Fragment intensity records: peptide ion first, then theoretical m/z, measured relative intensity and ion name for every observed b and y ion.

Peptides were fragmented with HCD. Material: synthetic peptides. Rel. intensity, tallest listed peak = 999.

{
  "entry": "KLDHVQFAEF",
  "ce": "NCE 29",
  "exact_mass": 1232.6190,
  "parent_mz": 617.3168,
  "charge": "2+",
  "mz": [166.086, 242.186, 295.129, 357.213, 361.203, 366.166, 434.737, 470.256, 494.272, 513.234, 534.777, 593.341, 641.293, 721.399, 740.361, 868.468, 877.420, 939.505, 992.447, 1068.547, 1105.531],
  "rel": [529, 20, 160, 50, 180, 70, 390, 829, 120, 60, 999, 280, 40, 300, 30, 250, 20, 500, 20, 270, 20],
  "ann": ["y(1)", "b(2)", "y(2)", "b(3)", "b(6)^2", "y(3)", "b(7)^2", "b(8)^2", "b(4)", "y(4)", "b(9)^2", "b(5)", "y(5)", "b(6)", "y(6)", "b(7)", "y(7)", "b(8)", "y(8)", "b(9)", "y(9)"]
}

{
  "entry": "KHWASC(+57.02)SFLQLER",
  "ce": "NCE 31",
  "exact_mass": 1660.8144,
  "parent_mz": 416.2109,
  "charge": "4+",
  "mz": [175.119, 209.126, 266.161, 304.162, 305.658, 385.674, 417.246, 429.190, 452.240, 502.724, 523.278, 545.304, 559.266, 610.310, 658.388, 770.340, 857.372, 1004.441],
  "rel": [549, 40, 60, 370, 20, 30, 999, 210, 50, 140, 60, 569, 50, 80, 130, 50, 190, 150],
  "ann": ["y(1)", "y(3)^2", "b(2)", "y(2)", "b(5)^2", "b(6)^2", "y(3)", "b(7)^2", "b(3)", "b(8)^2", "b(4)", "y(4)", "b(9)^2", "b(5)", "y(5)", "b(6)", "b(7)", "b(8)"]
}

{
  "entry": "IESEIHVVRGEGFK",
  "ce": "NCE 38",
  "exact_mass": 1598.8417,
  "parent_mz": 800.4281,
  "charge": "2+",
  "mz": [147.113, 243.134, 330.166, 351.203, 459.209, 514.785, 537.267, 571.327, 679.365, 693.368, 709.352, 743.886, 792.436, 808.420, 891.505, 1028.564, 1141.648, 1249.654, 1270.690, 1357.722, 1486.765],
  "rel": [210, 579, 410, 100, 250, 260, 140, 70, 210, 150, 100, 110, 410, 60, 629, 999, 300, 70, 90, 290, 60],
  "ann": ["y(1)", "b(2)", "b(3)", "y(3)", "b(4)", "y(9)^2", "y(5)", "y(10)^2", "y(12)^2", "y(6)", "b(6)", "y(13)^2", "y(7)", "b(7)", "y(8)", "y(9)", "y(10)", "b(11)", "y(11)", "y(12)", "y(13)"]
}

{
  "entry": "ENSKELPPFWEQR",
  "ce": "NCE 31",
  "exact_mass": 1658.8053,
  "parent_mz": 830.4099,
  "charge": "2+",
  "mz": [175.119, 303.178, 432.220, 459.220, 480.240, 588.262, 618.299, 701.346, 765.368, 862.421, 959.473, 1072.557, 1201.600],
  "rel": [20, 50, 30, 60, 50, 30, 40, 60, 20, 100, 999, 130, 90],
  "ann": ["y(1)", "y(2)", "y(3)", "b(4)", "y(7)^2", "b(5)", "y(4)", "b(6)", "y(5)", "y(6)", "y(7)", "y(8)", "y(9)"]
}